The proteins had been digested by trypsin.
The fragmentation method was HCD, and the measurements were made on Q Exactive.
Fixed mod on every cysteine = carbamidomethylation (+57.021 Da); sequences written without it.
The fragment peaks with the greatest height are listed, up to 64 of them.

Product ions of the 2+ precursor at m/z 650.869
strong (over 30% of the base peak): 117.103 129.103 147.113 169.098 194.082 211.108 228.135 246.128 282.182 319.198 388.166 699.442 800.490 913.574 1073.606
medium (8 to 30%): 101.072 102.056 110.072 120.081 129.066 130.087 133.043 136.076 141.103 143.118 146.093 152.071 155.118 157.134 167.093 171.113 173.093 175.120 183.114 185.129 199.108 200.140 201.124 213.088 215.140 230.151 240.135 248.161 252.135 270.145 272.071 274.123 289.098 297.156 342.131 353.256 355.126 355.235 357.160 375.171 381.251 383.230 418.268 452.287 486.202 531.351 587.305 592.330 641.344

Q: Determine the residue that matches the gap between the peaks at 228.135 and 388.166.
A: It works out to 160.031, which fits cysteine (C) with carbamidomethylation (residue mass 160.031).

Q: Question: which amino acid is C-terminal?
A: K, lysine.

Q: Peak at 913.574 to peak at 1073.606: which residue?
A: With a residue mass of 160.031, cysteine (C) with carbamidomethylation matches the gap of 160.032.

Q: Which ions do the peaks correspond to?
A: 101.072 [imm. Q], 129.103 [y1-H2O], 130.087 [y1-NH3], 133.043 [imm. C(cam)], 147.113 [y1], 200.140 [a2], 211.108 [b2-NH3], 228.135 [b2], 230.151 [y2-H2O], 248.161 [y2], 252.135 [TPA-H2O internal], 270.145 [TPA internal], 282.182 [PAL internal], 319.198 [y3], 355.235 [ALVA internal], 357.160 [CLT-H2O internal], 375.171 [CLT internal], 381.251 [PALV internal], 383.230 [LTPA internal], 388.166 [b3], 418.268 [y4], 452.287 [PALVA internal], 531.351 [y5], 592.330 [y11-H2O++], 699.442 [y7], 800.490 [y8], 913.574 [y9], 1073.606 [y10]

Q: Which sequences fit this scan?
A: VQCLTPALVATK
Chance of being right: 99%
Other possibilities: none found

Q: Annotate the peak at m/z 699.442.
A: The m/z 699.442 peak is y7, meaning the last 7 residues (PALVATK), charge 1+.